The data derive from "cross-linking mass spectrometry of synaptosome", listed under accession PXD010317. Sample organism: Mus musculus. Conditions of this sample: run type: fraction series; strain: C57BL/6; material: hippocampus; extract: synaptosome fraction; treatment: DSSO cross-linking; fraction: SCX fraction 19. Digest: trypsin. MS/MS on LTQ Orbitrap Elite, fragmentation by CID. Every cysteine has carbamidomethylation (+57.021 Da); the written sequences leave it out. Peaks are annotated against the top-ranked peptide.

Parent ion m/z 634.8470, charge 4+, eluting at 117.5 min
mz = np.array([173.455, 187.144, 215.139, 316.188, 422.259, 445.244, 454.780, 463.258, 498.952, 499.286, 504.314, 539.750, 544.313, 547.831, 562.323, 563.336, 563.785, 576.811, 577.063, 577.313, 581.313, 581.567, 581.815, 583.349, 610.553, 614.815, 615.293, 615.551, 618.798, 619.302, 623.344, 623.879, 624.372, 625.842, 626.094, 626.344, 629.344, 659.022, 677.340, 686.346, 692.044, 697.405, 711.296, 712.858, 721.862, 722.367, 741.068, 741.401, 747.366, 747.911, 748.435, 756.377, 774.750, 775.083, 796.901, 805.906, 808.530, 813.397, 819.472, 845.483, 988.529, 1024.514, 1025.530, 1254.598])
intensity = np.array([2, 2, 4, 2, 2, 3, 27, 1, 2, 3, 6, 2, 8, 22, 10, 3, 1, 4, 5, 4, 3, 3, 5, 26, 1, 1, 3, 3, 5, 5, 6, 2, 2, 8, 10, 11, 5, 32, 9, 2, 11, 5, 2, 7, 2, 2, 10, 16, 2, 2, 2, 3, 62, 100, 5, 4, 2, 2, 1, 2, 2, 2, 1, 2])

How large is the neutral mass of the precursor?
The calculation (m/z − 1.00728) × 4 returns 2535.359 Da.

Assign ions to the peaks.
y8++: 454.780
y9++ +V: 504.314
y10++ +S: 547.831
y11++ +A: 583.349
y12+++ +V: 422.259
y13++ +E: 697.405
y14+++ +T: 498.952
y18+++: 659.022
y19+++ +V: 692.044
y20+++ +F: 741.068
y21+++ +T: 774.750
y21++++: 581.313
b2 +TL: 215.139
b3 +T: 316.188
b4 +F: 463.258
b5 +V: 562.323
y5-NH3: 624.372
y12-H2O++: 623.879
b4-H2O: 445.244
b5-H2O: 544.313
b9-H2O: 1024.514
b11-H2O: 1254.598
a2: 187.144
internal PYGYTE: 711.296
y14+++ M+1: 499.286
y21++++ M+1: 581.567
y21++++ M+2: 581.815
y20+++ M+1: 741.401
y21+++ M+1: 775.083

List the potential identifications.
TLTFVPYGYTEVASVPVARPGRR (firm, 99%)